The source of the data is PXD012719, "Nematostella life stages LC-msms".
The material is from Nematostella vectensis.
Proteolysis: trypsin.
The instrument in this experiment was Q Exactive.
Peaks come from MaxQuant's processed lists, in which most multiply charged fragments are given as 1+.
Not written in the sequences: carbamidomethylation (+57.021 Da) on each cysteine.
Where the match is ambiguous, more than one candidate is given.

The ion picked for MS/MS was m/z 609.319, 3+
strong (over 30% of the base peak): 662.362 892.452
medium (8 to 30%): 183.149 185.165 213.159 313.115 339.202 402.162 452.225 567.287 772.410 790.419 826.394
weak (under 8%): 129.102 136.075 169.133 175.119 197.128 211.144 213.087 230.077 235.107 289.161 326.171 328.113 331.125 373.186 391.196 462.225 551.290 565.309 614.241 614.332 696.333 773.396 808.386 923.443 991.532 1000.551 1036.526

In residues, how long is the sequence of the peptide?
The peptide has 17 residues.

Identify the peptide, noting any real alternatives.
IVTGQDPDPLQPIYGGR (near certain)

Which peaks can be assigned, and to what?
y(6) (662.36), y(4) (452.23), b(8) (826.39), int PL-CO (183.15), y(7) (790.42), a(2) (185.17), int TGQD (402.16), int PLQ (339.20), b(2) (213.16), y(7)-NH3 (773.40), int PL (211.14), b(9) (923.44), y(5) (565.31), y(3) (289.16), b(8)-H2O (808.39), int DP (213.09), imm. Y (136.08), b(10) (1036.53), int DPL (326.17), int IYGG (391.20), y(9) (1000.55), y(1) (175.12), int DPD (328.11)

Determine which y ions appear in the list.
y1, y3, y4, y5, y6, y7 and y9.

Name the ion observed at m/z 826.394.
The annotation at m/z 826.394 is b(8), which stands for the first 8 residues (IVTGQDPD), charge 1+.

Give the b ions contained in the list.
b2, b8, b9 and b10.

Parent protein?
Uncharacterized protein (NEMVEDRAFT_v1g216814, A7SSK6), residues 80 to 96.